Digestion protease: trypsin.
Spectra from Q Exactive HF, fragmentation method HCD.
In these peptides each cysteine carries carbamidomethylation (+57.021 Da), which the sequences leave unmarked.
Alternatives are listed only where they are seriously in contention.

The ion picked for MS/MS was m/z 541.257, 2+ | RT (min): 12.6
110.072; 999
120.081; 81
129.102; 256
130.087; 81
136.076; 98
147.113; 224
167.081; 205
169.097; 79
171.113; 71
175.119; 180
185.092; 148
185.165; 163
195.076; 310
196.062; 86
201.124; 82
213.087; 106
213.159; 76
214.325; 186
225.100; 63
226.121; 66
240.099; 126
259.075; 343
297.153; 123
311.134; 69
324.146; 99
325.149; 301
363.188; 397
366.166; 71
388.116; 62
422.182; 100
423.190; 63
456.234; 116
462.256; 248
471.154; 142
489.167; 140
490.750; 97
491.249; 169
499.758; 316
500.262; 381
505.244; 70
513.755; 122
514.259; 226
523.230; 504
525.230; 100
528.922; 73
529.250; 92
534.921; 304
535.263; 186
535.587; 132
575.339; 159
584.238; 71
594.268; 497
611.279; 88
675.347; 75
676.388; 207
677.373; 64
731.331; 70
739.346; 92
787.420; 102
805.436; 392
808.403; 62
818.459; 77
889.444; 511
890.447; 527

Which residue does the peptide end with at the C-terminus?
Lysine, K.

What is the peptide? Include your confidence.
EM(+15.99)ETLVSEK
Posterior probability: 99%

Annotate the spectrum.
363.188 = y3; 805.436 = y7; 259.075 = b2-H2O; 129.102 = y1-H2O; 462.256 = y4; 147.113 = y1; 676.388 = y6; 575.339 = y5; 489.167 = b4-H2O; 213.087 = b2-CH4SO; 787.420 = y7-H2O; 130.087 = y1-NH3; 388.116 = b3-H2O

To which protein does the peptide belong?
Dihydropyrimidinase (dpys, B1H1J6), residues 141 to 149.